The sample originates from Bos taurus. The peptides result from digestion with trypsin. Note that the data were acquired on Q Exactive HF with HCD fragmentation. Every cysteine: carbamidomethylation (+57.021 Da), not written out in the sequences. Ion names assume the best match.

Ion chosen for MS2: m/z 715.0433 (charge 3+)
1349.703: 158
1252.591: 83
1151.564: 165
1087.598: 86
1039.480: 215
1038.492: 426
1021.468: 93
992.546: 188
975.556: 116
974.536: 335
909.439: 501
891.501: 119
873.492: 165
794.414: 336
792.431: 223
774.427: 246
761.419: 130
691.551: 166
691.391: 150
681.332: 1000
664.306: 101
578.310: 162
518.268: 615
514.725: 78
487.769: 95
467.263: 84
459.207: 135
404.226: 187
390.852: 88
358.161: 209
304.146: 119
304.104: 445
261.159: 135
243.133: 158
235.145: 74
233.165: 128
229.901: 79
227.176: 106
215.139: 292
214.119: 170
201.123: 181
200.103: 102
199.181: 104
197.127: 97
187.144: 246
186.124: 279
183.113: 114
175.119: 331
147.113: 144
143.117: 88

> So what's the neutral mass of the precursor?
M = (m/z − 1.00728) × 3 = 2142.108 Da.

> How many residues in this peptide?
A total of 19 residues.

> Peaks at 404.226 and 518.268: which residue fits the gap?
Subtraction gives 114.042, which matches the residue mass of asparagine (N) (114.043).

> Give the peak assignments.
175.12  y1+ +R
404.23  y4+ +GAT
518.27  y5+ +N
681.33  y6+ +Y
794.41  y7+ +L
909.44  y8+ +D
1038.49  y9+ +E
1151.56  y10+ +L
214.12  b2+ +NV
578.31  b5+ +VHQ
691.39  b6+ +L
792.43  b7+ +T
891.50  b8+ +V
992.55  b9+ +T
1349.70  b12+ +LED
664.31  y6-NH3+
1021.47  y9-NH3+
774.43  b7-H2O+
873.49  b8-H2O+
974.54  b9-H2O+
487.77  b9-H2O++
186.12  a2+
183.11  int(TV-H2O)
187.14  int(LT-CO)
197.13  int(LT-H2O)
201.12  int(TV)
215.14  int(LT)
243.13  int(LE)
358.16  int(LED)
459.21  int(TLED)

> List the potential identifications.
{"NVVHQLTVTLEDLYNGATR": "firm"}

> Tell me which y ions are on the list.
y1, y4, y5, y6, y7, y8, y9 and y10.

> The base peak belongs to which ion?
Ion y6+ is the peak at m/z 681.332: the last 6 residues (YNGATR), charge 1+.